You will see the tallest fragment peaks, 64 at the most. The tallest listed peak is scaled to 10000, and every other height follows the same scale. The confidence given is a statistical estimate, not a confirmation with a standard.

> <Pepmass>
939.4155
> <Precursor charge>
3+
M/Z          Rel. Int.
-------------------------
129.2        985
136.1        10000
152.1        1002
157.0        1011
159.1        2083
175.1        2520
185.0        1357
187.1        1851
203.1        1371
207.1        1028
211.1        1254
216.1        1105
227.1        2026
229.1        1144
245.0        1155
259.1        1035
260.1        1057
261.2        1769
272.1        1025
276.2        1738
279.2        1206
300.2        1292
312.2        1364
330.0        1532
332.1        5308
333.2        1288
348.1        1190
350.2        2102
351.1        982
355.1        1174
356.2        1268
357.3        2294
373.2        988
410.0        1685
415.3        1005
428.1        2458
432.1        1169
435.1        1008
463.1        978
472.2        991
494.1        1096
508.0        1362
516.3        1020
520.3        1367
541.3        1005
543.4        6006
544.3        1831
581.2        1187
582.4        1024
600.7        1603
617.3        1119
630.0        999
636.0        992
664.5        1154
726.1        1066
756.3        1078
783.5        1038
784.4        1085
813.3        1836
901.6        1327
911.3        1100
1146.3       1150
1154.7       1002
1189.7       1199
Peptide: no reliable match
Observed mass: 2815.225 Da

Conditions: The analysed material came from Mus musculus. Source instrument: Orbitrap Fusion Lumos. Fragments were measured at unit resolution, so match them within 0.5 m/z.